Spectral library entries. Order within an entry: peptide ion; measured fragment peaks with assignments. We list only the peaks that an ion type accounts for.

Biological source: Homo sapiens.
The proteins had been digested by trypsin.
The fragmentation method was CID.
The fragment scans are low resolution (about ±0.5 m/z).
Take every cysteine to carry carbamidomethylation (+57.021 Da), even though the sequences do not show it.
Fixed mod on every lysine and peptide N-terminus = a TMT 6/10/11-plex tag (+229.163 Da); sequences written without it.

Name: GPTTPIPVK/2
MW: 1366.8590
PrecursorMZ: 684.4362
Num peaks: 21
287.3 106 b1
376.3 370 y1
377.3 34 y1 13C
485.3 131 b3
558.3 139 a4
568.2 104 b4-H2O
569.3 26 b4-H2O 13C
572.3 999 y3
573.3 156 y3 13C
586.2 432 b4
587.3 68 b4 13C
675.6 172 parent-H2O(2+)
768.5 160 a6
782.5 576 y5
783.5 154 y5 13C
796.4 499 b6
797.5 107 b6 13C
883.5 75 y6
964.6 39 a8
1081.7 131 y8
1082.7 40 y8 13C
Conf.: 98%

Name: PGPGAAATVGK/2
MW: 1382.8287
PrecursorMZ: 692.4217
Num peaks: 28
376.3 154 y1
384.2 286 b2
433.3 361 y2
434.2 77 y2 13C
532.3 193 y3
538.3 110 b4
581.3 121 a5
591.3 51 b5-H2O
609.3 218 b5
610.4 54 b5 13C
615.4 110 y4-H2O
633.3 234 y4
680.3 205 b6
681.3 66 b6 13C
683.6 999 parent-H2O(2+)
704.5 281 y5
751.3 147 b7
752.3 49 b7 13C
775.4 268 y6
846.5 90 y7
852.4 190 b8
933.5 59 b9-H2O
951.5 165 b9
952.5 72 b9 13C
1000.5 329 y9
1001.7 118 y9 13C
1008.4 80 b10
1057.6 129 y10
Conf.: 99%

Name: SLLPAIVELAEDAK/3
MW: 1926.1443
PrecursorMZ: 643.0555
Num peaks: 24
376.3 460 y1
377.2 107 y1 13C
447.3 245 y2
448.4 44 y2 13C
462.7 99 b7(2+)
527.1 309 b8(2+)
562.3 224 y3
563.4 57 y3 13C
583.7 686 b9(2+)
619.2 999 b10(2+)
673.3 38 y4-H2O
683.8 319 b11(2+)
691.4 196 y4
692.3 79 y4 13C
741.4 182 b12(2+)
744.4 33 y5-H2O
762.3 91 y5
763.5 58 y5 13C
776.9 729 b13(2+)
824.4 78 b6
825.5 39 b6 13C
923.5 42 b7
924.6 31 b7 13C
1052.6 38 b8
Conf.: 99%